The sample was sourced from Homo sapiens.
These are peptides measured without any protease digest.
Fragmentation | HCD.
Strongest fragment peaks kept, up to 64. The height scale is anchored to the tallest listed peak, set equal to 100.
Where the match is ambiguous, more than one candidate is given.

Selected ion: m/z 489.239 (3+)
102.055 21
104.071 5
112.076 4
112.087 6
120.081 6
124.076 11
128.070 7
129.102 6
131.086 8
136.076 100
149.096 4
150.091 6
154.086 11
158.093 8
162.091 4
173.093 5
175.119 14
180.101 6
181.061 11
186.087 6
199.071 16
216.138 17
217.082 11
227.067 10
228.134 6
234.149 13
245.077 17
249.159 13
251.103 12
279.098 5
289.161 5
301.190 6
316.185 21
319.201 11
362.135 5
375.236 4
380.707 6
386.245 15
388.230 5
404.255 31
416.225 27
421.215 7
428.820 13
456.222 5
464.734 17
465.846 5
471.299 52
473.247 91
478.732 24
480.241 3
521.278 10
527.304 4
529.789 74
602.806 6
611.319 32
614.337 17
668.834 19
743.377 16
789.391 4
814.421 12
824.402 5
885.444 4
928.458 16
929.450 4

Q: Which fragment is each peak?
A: y1 = 175.12; y2 = 289.16; y3 = 388.23; y5++ = 316.19; y6++ = 380.71; y7++ = 416.23; y8++ = 473.25; y9++ = 529.79; y10++ = 611.32; y11++ = 668.83; b2 = 245.08; y1-NH3 = 158.09; y4-NH3 = 527.30; y5-NH3 = 614.34; y6-NH3 = 743.38; y7-NH3 = 814.42; y8-NH3 = 928.46; y8-NH3++ = 464.73; y9-NH3++ = 521.28; y10-NH3++ = 602.81; b2-H2O = 227.07; a1 = 102.06; a2 = 217.08; int NA = 186.09; int LN = 228.13; int DY-CO = 251.10; int DY = 279.10; immonium R-NH3 = 112.09; immonium Y = 136.08

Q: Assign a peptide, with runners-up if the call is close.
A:
1) EDYLNAESRVNR (99%)